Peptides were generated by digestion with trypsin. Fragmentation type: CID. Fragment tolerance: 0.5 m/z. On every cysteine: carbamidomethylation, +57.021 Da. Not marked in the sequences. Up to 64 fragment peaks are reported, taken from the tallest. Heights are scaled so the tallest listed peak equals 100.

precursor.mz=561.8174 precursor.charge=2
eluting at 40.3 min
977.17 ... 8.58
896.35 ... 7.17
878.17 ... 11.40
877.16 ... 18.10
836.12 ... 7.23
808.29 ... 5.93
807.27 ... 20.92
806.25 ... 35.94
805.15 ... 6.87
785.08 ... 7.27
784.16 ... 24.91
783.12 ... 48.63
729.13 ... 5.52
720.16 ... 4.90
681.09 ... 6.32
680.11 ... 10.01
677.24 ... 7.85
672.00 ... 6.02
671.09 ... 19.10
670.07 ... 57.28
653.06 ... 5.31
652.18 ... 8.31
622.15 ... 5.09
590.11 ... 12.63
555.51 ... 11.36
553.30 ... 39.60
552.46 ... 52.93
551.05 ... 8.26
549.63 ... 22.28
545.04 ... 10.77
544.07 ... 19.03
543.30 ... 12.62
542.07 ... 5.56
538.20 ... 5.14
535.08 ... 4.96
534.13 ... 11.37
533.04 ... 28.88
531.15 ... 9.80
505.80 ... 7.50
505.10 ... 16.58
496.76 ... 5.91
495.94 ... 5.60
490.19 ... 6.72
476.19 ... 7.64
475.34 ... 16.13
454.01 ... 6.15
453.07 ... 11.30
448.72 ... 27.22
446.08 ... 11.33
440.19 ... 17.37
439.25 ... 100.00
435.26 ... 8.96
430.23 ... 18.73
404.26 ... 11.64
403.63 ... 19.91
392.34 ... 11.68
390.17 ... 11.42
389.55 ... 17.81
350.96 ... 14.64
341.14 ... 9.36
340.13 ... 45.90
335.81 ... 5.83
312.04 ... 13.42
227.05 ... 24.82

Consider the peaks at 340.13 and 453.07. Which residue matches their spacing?
The gap comes to 112.94. The residue that fits is leucine or isoleucine (L/I), residue mass 113.08.

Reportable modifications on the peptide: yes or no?
Yes, modified as follows: acetylation on the N-terminus.

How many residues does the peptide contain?
11 amino acid residues.

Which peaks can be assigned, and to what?
446.08 y5, 533.04 y6, 670.07 y7, 783.12 y8, 392.34 y8^2, 896.35 y9, 448.72 y9^2, 505.10 y10^2, 227.05 b2, 340.13 b3, 453.07 b4, 590.11 b5, 677.24 b6, 805.15 b8, 652.18 y7-H2O, 312.04 a3, 552.46 precursor-H2O^2, 534.13 y6 13C, 671.09 y7 13C, 784.16 y8 13C

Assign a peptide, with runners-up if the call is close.
[Acetyl]-ALILHSGAGNK (99%)

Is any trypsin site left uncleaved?
No missed cleavages.

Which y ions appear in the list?
y5, y6, y7, y8, y9 and y10.

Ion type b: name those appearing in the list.
b2, b3, b4, b5, b6 and b8.